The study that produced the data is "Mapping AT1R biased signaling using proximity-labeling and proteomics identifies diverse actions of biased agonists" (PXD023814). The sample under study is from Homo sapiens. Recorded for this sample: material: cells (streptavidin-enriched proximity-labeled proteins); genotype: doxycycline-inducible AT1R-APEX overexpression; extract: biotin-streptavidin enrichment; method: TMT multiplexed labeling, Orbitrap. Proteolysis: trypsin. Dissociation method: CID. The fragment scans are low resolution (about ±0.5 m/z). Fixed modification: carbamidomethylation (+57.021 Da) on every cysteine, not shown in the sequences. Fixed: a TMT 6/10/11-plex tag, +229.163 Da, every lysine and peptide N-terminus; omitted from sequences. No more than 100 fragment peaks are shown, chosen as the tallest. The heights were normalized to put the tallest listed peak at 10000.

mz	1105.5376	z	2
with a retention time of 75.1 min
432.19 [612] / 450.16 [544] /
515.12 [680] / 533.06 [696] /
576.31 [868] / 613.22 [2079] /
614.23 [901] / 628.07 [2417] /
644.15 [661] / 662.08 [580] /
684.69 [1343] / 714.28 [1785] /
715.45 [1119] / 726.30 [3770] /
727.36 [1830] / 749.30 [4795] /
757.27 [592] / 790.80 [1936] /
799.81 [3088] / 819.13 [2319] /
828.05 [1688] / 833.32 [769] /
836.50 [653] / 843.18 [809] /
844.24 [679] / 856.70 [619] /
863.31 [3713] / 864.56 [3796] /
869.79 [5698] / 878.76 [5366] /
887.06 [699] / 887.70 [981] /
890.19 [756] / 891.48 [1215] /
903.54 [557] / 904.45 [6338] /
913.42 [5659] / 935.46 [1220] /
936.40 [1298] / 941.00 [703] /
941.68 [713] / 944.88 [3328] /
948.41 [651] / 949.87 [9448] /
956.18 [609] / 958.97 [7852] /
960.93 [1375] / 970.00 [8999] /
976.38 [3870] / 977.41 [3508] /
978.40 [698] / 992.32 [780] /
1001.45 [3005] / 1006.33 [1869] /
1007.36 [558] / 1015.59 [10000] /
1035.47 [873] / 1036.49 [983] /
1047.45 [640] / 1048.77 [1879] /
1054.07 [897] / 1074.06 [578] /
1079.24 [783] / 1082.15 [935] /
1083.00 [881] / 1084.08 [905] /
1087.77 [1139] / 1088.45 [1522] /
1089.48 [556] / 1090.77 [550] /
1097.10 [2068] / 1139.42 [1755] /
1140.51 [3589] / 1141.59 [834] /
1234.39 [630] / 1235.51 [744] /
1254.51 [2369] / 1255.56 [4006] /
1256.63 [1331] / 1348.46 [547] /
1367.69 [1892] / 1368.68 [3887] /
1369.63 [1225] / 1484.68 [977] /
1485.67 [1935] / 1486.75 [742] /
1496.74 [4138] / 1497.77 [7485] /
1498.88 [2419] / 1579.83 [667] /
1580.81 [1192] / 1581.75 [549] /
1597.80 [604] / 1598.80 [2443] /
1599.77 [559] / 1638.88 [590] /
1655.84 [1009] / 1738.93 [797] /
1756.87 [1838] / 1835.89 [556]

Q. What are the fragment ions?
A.
b(2)-H2O: 432.19
b(2): 450.16
b(3) or y(5): 613.22
y(6): 714.28
b(4): 726.30
b(4) M+1: 727.36
y(13)²⁺ or b(11)²⁺: 799.81
b(12)²⁺: 828.05
y(7): 843.18
b(5): 863.31
a(6): 948.41
y(8): 956.18
b(6): 976.38
b(7): 1139.42
y(10): 1234.39
b(8): 1254.51
b(9): 1367.69
y(12): 1484.68
b(10): 1496.74

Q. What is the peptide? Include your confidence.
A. YGYIHLYDLETGTCIY [0.99]

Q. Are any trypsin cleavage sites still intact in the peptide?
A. Zero.

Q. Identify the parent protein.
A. Clathrin heavy chain 1 (CLTC, Q00610), residues 279 to 294.

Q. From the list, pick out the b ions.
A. b2, b4, b5, b6, b7, b8, b9, b10 and b12.